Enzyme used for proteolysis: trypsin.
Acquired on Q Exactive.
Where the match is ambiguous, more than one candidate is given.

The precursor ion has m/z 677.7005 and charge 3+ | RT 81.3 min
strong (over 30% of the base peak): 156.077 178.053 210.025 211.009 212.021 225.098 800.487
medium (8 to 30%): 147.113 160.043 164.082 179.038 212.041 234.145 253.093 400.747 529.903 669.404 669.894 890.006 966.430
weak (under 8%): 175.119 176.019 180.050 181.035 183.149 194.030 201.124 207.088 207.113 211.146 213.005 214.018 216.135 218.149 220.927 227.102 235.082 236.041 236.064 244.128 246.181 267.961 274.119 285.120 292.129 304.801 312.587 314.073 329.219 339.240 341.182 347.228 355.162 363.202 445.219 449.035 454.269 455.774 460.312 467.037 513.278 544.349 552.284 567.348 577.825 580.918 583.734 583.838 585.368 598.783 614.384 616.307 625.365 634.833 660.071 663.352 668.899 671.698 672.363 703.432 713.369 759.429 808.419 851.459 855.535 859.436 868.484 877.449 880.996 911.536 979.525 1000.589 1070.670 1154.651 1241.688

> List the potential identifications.
N[Deamidated]HPIKAQSPEQPGSVILSK (98%)

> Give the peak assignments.
225.10 -> a2, 800.49 -> y8, 890.01 -> y17^2, 253.09 -> b2, 400.75 -> y8^2, 147.11 -> y1, 234.15 -> y2, 1154.65 -> y11, 347.23 -> y3, 235.08 -> b2-H2O, 355.16 -> internal PEQ, 877.45 -> b8, 625.37 -> internal PIKAQS, 881.00 -> y17-H2O^2, 454.27 -> internal PGSVI, 339.24 -> internal PIK, 216.14 -> y2-H2O, 703.43 -> y7, 460.31 -> y4, 455.77 -> y9-H2O^2, 341.18 -> internal PGSV, 616.31 -> b11^2, 244.13 -> internal GSV, 859.44 -> b8-H2O, 671.70 -> p-H2O^3, 445.22 -> b4-H2O, 577.83 -> y11^2, 236.06 -> b2-NH3, 329.22 -> y3-H2O, 567.35 -> internal PGSVIL

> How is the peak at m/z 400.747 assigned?
The annotation at m/z 400.747 is y8^2, which stands for the last 8 residues (PGSVILSK), charge 2+.

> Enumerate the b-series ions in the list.
b2, b8 and b11.

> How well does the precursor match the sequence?
Referenced to the computed m/z of 677.7005, the error is 0.0 ppm.

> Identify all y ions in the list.
y1, y2, y3, y4, y7, y8, y11 and y17.